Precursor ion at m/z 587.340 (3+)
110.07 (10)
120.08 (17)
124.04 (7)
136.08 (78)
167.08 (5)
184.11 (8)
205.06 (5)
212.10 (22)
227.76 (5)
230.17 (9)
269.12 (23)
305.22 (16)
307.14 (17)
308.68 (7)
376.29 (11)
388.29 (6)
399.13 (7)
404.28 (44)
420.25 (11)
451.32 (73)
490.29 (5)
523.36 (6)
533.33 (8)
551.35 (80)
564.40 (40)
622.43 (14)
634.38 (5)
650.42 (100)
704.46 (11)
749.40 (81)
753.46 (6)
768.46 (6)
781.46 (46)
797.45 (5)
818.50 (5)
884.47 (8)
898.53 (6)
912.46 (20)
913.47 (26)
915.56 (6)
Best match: (+304.21)-VFVMPNGM(+15.99)LK(+304.21)
Certainty: very high, 99%
Backbone bonds with an ion: 7 of 9; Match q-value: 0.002; From protein: Proteasome activator complex subunit 3 (PSME3, P61289); Organism: Homo sapiens; Measured neutral mass: 1758.998 Da; Order not fixed by the main ion series: P5-N6, G7-M8
Explained peaks: imm. F at 120.08 | internal PN-CO at 184.11 | internal GM(+15.99) at 205.06 | internal PN at 212.10 | internal PNG at 269.12 | cleaved tag at 305.22 | a(1) at 376.29 | b(1) at 404.28 | y(1) at 451.32 | y(6)^2+ at 490.29 | a(2) at 523.36 | b(2) at 551.35 | y(2) at 564.40 | a(3) at 622.43 | b(3) at 650.42 | y(4)-CH4SO at 704.46 | a(4) at 753.46 | y(4) at 768.46 | b(4) at 781.46 | y(5)-CH4SO at 818.50 | y(6)-CH4SO at 915.56

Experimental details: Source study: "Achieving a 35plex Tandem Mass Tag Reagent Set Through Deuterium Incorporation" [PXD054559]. Sample: Homo sapiens. The sample: material: cells. Protein cleavage by trypsin. Fragmentation was done with HCD.